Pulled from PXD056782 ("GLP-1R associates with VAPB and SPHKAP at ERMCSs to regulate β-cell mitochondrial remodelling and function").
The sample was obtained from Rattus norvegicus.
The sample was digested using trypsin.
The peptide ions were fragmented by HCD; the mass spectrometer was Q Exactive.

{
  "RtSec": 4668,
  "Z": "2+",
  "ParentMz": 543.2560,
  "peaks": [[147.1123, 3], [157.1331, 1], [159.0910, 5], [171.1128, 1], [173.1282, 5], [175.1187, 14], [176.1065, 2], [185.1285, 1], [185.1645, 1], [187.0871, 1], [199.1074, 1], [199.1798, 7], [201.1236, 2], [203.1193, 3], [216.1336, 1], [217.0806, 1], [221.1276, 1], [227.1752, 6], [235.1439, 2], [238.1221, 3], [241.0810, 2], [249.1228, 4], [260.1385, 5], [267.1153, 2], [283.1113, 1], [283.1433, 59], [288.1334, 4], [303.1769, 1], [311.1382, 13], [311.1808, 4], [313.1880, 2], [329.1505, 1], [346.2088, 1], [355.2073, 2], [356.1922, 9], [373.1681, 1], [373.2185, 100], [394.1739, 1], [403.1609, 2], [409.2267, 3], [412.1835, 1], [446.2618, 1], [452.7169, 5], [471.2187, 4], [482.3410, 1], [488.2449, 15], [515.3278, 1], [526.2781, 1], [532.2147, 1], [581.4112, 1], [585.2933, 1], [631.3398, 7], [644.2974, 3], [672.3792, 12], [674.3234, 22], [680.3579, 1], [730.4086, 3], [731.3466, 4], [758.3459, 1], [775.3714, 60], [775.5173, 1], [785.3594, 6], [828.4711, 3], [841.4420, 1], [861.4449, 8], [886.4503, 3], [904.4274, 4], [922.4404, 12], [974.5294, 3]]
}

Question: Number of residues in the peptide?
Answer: Its length is 8 residues.

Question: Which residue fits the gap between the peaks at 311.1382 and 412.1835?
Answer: The difference is 101.0453, which corresponds to threonine (T), residue mass 101.0477.

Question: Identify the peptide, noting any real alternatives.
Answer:
1. YFTWDPTR, 0.99

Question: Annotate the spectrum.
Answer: Imm-W 159.0910, int. PT-CO 171.1128, y1 175.1187, int. PT 199.1074, int. FT-CO 221.1276, int. FT 249.1228, int. TW-CO 260.1385, a2 283.1433, int. TW 288.1334, b2 311.1382, y5-NH3^2 329.1505, y3-H2O 355.2073, y3-NH3 356.1922, y3 373.2185, b3-H2O 394.1739, int. TWD 403.1609, b3 412.1835, y7-H2O^2 452.7169, y4-NH3 471.2187, y4 488.2449, y5 674.3234, y6-NH3 758.3459, y6 775.3714, y7-H2O 904.4274, y7 922.4404

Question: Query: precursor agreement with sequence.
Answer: The error is -0.3 ppm relative to the theoretical m/z of 543.2562.